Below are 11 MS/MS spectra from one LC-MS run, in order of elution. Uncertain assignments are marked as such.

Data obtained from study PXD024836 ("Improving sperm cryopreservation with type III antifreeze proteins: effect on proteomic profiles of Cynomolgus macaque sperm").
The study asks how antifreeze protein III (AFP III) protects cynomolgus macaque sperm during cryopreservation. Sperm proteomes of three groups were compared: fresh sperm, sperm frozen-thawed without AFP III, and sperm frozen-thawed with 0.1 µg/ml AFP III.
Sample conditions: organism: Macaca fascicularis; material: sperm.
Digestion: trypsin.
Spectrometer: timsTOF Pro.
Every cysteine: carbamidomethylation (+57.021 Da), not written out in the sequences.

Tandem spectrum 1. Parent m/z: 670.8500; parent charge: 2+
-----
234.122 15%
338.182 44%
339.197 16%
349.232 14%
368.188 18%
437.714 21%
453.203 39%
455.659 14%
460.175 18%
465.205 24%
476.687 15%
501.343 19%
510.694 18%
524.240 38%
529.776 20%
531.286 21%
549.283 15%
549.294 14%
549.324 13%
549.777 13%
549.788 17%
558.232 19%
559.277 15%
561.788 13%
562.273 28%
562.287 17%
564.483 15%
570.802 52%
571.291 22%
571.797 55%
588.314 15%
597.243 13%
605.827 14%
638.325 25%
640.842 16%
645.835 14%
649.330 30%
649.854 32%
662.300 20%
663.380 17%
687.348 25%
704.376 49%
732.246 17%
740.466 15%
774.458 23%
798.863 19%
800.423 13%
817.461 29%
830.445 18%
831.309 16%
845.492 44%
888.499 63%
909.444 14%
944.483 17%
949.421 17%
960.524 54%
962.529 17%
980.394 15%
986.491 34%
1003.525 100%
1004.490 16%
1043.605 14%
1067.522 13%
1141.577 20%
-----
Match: SLHDALCVVK(carb)R 85%; else none of these 15%
Stretches of unproven order: S1-L2, C7-R11
Peak labels: b3 338.182; b4 453.203; b5 524.240; y9-H2O++ 561.788; y9-NH3++ 562.287; y9++ 570.802; y5-NH3 687.348; y5 704.376; y6 817.461; y7 888.499; y8-NH3 986.491; y8 1003.525

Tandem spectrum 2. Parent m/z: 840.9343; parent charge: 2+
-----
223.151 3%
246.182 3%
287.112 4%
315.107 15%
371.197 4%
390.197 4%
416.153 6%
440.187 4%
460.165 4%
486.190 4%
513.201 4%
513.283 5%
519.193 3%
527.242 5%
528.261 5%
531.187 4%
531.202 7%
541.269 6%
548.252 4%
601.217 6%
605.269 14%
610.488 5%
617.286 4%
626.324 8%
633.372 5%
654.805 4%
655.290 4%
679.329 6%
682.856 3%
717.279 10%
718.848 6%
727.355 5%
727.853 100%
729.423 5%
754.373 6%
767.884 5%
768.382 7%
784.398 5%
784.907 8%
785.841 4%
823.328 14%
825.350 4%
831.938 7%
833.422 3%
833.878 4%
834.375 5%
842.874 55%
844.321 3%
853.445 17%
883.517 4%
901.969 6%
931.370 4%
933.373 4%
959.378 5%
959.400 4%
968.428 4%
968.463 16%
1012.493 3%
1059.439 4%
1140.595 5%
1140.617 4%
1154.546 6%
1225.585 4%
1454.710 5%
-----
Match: LLPGCPCLHHHIVK 99%
Stretches of unproven order: G4-C5, P6-C7, L8-H9, H10-I12
Peak labels: y2 246.182; int(PGC) 315.107; a5 513.283; int(CPCL) 531.202; b5 541.269; y5 633.372; y11++ 679.329; y12++ 727.853; b13++ 767.884; b13++ isotope 768.382; y13++ 784.398; parent-H2O++ 831.938; y7 883.517; y9 1140.617; y12 1454.710

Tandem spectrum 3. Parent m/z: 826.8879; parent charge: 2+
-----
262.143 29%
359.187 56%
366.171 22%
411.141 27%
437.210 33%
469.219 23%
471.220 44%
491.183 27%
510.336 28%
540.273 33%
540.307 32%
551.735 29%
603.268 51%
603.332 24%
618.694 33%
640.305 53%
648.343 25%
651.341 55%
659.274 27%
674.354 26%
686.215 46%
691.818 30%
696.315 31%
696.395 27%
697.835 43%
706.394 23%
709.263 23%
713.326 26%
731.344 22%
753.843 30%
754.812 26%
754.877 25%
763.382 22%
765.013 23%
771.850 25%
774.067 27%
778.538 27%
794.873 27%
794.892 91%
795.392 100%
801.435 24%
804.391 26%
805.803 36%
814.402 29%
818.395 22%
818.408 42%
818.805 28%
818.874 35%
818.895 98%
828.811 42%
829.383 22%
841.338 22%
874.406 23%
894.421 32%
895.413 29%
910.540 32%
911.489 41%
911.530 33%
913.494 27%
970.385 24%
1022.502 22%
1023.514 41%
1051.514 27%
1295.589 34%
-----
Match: MSHLGRPDGVPM(ox)PDK 40%; else none of these 60%
Peak labels: y2 262.143; y3 359.187; b4 469.219; b14++ 753.843; parent-CH4SO++ 794.892; parent-CH4SO++ isotope 795.392; parent-NH3++ 818.395; y8 874.406; b8 894.421

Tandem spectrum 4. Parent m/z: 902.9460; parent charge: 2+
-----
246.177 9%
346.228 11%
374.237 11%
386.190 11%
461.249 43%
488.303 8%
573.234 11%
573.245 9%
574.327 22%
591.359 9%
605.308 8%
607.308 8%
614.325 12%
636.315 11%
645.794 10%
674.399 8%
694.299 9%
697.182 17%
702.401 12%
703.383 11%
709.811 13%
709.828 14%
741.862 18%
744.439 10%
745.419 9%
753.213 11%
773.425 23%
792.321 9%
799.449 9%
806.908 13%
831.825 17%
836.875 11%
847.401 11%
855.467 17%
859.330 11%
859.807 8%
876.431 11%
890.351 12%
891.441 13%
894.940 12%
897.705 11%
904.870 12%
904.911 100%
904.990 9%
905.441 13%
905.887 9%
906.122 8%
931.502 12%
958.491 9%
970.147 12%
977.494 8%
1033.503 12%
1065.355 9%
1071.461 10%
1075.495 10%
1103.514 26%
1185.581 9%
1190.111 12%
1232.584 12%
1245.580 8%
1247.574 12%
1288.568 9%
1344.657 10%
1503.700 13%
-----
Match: (pyro)-EIVHIQAGQCGNQIGAK 20%; else (pyro)-EIVHLQAGQCGNQIGAK 20%; else none of these 60%
Peak labels for the first candidate: b4 461.249; b5 574.327; b7 773.425; y8 847.401; b9 958.491; y11 1103.514; y13 1344.657

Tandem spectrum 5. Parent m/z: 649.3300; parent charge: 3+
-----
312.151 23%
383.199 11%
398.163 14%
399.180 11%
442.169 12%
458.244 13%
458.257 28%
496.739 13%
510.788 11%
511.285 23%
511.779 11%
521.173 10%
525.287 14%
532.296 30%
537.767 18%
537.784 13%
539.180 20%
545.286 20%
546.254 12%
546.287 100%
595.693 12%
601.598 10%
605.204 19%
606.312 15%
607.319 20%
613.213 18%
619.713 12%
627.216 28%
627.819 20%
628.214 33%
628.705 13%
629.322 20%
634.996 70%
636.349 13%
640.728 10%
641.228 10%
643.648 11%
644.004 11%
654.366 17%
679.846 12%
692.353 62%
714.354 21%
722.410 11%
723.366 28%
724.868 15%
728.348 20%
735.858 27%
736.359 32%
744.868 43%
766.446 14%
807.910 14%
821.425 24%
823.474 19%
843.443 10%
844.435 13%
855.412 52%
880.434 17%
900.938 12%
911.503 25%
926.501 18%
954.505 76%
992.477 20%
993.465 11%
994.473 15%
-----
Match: RPEK(carb)VIGMHYFSPVDK 80%; else none of these 20%
Peak labels: int(PVD) 312.151; b3 383.199; int(YFS) 398.163; int(SPVD) 399.180; y4 458.257; y8++ 496.739; b9-NH3++ 537.767; y5 545.286; b9++ 546.287; b10++ 627.819; b5-NH3 636.349; parent-NH3+++ 643.648; y6 692.353; b12-H2O++ 735.858; b12-NH3++ 736.359; b12++ 744.868; b6 766.446; b7 823.474; y7 855.412; b8 954.505; y8 992.477

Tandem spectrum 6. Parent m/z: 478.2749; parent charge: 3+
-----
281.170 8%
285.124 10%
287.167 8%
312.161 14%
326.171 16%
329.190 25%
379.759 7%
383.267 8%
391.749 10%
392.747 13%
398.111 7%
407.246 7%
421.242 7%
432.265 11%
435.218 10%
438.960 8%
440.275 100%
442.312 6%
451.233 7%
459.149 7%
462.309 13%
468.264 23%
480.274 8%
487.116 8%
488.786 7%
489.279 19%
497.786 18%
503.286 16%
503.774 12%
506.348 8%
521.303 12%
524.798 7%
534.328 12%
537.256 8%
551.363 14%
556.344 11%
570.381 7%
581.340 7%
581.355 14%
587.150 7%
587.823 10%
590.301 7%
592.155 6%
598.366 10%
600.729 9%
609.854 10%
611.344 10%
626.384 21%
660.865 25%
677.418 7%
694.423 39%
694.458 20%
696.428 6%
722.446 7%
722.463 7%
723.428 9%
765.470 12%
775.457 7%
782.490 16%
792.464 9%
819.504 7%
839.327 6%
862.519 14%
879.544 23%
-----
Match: PDIIDPAILRPGR 40%; else PDILDPALLRPGR 40%; else PDLLDPALLRPGR 10%
Peak labels for the first candidate: y3-NH3 312.161; b3 326.171; y3 329.190; y7++ 391.749; b4-H2O 421.242; y8++ 440.275; y4-NH3 468.264; y9-H2O++ 488.786; y9-NH3++ 489.279; y9++ 497.786; int(PAILR) 551.363; y5-NH3 581.340; y5 598.366; y6-NH3 694.423; y7-NH3 765.470; y7 782.490; y8-NH3 862.519; y8 879.544

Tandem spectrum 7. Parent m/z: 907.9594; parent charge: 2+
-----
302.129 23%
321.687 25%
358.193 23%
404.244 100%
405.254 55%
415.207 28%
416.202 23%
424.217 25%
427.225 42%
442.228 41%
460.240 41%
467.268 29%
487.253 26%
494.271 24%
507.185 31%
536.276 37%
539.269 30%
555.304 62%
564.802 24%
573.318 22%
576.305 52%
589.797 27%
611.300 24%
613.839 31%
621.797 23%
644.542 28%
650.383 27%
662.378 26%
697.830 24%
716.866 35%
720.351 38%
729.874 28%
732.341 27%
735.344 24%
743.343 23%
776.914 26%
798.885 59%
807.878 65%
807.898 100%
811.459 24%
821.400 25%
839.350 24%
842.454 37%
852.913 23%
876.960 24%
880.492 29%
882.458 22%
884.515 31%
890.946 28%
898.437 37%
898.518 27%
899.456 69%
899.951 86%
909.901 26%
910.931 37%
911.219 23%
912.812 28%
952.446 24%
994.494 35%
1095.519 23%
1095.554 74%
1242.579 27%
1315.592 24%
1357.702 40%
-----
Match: SITGTLM(ox)TDTQFVSAVK 80%; else none of these 20%
Peak labels: y4 404.244; b5-H2O 442.228; b5 460.240; y10-H2O++ 539.269; b6-H2O 555.304; b6 573.318; y11-CH4SO++ 589.797; y11++ 621.797; y6 650.383; b7 720.351; y15-H2O++ 798.885; y15++ 807.898; b8 821.400; y9 994.494; y10 1095.554; y11 1242.579

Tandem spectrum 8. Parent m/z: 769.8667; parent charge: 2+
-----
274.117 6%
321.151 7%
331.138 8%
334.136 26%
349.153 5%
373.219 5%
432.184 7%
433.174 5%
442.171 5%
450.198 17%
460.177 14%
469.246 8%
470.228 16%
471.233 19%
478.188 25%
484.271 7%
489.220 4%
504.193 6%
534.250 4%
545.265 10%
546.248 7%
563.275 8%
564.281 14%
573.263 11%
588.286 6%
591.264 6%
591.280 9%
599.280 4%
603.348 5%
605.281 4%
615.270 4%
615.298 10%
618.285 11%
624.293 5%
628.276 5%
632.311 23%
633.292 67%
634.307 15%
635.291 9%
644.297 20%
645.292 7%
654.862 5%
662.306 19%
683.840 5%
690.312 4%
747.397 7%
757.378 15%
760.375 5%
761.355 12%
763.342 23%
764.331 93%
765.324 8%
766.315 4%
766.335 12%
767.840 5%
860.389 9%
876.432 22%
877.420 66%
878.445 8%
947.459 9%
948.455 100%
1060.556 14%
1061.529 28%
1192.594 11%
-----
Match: GSFGELALMYN(-nh3)TPR 75%; else none of these 25%
Peak labels: b3-H2O 274.117; a4 321.151; b4-H2O 331.138; int(FGE) 334.136; b4 349.153; y3 373.219; b5-H2O 460.177; y4 470.228; b5 478.188; a6 563.275; b6-H2O 573.263; b6 591.280; y5-H2O 615.298; y11++ 624.293; y5 633.292; b7-H2O 644.297; b7 662.306; b8-H2O 757.378; parent-NH3++ 761.355; y6 764.331; y7-NH3 860.389; y7 877.420; y8 948.455; y9 1061.529

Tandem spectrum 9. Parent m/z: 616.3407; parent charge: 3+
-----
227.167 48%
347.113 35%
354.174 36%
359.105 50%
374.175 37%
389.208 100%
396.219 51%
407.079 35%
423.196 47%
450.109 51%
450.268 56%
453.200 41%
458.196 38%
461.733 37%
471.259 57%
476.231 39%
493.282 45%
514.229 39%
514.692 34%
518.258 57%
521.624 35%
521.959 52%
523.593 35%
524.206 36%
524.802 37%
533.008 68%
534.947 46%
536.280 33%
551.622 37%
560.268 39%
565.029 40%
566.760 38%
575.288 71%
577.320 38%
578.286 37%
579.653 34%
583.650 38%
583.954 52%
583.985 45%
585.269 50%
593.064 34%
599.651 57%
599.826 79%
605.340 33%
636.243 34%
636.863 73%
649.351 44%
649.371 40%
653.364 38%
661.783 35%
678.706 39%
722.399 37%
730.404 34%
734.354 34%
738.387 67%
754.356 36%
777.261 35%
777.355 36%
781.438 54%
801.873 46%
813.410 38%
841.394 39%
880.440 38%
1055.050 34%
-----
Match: VGEHILKEGLT(-h2o)IWNQK 25%; else VGEHILKE(-h2o)GLTIWNQK 15%; else none of these 60%
Peak labels for the first candidate: y3 389.208; b4 423.196; y8++ 471.259; b5 536.280; y4 575.288; y10++ 599.826; b12++ 636.863; y13++ 781.438

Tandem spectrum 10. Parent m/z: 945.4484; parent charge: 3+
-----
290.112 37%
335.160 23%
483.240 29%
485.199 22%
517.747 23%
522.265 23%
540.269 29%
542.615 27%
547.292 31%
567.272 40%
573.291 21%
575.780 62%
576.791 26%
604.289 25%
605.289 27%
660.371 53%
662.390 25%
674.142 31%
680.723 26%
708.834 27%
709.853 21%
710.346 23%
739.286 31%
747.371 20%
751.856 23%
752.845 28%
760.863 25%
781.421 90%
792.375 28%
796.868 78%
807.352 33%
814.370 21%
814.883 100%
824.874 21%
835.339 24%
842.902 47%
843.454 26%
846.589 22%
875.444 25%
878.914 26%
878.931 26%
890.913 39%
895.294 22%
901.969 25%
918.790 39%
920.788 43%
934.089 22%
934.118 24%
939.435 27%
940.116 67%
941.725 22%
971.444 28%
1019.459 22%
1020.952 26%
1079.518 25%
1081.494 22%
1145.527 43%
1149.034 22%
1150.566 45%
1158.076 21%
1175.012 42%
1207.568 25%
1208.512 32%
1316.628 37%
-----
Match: HVGPGVLSM(ox)ANAGPNTN(deam)GSQFFICTIK 65%; else HVGPGVLSM(ox)ANAGPN(deam)TNGSQFFICTIK 15%; else HVGPGVLSM(ox)ANAGPNTNGSQ(deam)FFICTIK 5%; else none of these 15%
Peak labels for the first candidate: b10++ 483.240; b11++ 540.269; b6 547.292; b12-NH3++ 567.272; b12++ 575.780; b13++ 604.289; b7 660.371; y12++ 708.834; b15++ 709.853; b16-NH3++ 751.856; y6 781.421; y14++ 814.370; y15++ 842.902; parent-H2O+++ 939.435; b11 1079.518; b23-NH3++ 1149.034; b12 1150.566; b13 1207.568

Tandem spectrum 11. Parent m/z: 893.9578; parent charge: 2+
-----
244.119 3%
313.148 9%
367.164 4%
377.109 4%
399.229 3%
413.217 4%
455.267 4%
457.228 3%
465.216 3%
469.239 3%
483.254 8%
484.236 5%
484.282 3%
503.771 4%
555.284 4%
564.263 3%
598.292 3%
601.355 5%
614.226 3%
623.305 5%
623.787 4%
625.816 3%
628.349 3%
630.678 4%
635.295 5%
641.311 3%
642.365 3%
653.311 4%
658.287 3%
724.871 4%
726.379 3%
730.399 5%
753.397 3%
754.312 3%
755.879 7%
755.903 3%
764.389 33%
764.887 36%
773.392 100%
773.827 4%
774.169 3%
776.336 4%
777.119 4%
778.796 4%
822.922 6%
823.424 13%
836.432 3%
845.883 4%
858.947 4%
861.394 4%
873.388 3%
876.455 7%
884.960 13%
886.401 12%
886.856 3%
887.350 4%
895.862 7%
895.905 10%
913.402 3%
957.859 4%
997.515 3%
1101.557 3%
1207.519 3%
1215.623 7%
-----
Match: AAVPSGAST(-h2o)GIYEALELR 25%; else AAVPSGAS(-h2o)TGIYEALELR 5%; else none of these 70%
Peak labels for the first candidate: int(PSGA) 313.148; y3-H2O 399.229; b6 483.254; y5 601.355; b8-H2O 623.305; b8 641.311; y14++ 724.871; y6 730.399; y15-H2O++ 764.389; y15-NH3++ 764.887; y15++ 773.392; y16++ 822.922; b11-H2O 876.455; parent-H2O++ 884.960; y11-H2O 1215.623